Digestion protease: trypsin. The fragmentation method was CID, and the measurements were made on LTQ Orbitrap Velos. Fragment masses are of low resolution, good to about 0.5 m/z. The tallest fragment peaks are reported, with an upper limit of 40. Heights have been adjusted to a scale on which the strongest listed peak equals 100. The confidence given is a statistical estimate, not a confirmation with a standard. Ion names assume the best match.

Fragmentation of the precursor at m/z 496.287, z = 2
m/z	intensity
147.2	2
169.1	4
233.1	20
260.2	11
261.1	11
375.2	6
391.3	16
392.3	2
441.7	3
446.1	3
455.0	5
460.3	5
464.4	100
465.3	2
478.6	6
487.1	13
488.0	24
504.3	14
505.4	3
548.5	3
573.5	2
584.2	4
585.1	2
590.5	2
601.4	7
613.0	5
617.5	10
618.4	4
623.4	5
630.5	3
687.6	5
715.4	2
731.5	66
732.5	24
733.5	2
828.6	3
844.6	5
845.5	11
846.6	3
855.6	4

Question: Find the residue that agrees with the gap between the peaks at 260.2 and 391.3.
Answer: Taking the difference yields 131.1, in agreement with methionine (M), residue mass 131.0.

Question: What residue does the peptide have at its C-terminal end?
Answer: It is lysine (K).

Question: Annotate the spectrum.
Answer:
m/z 147.2: y1 +K
m/z 260.2: y2 +I
m/z 391.3: y3 +M
m/z 504.3: y4 +L
m/z 617.5: y5 +I
m/z 731.5: y6 +N
m/z 844.6: y7 +I
m/z 261.1: b2 +M(ox)I
m/z 375.2: b3 +N
m/z 601.4: b5 +IL
m/z 845.5: b7 +MI
m/z 715.4: b6-NH3
m/z 828.6: b7-NH3
m/z 233.1: a2
m/z 460.3: a4
m/z 487.1: p-H2O++
m/z 392.3: y3 M+1
m/z 505.4: y4 M+1
m/z 618.4: y5 M+1
m/z 846.6: b7 M+1

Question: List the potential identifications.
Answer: M(ox)INILMIK
Estimated probability: 99%

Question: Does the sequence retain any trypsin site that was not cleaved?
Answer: Missed cleavages: none.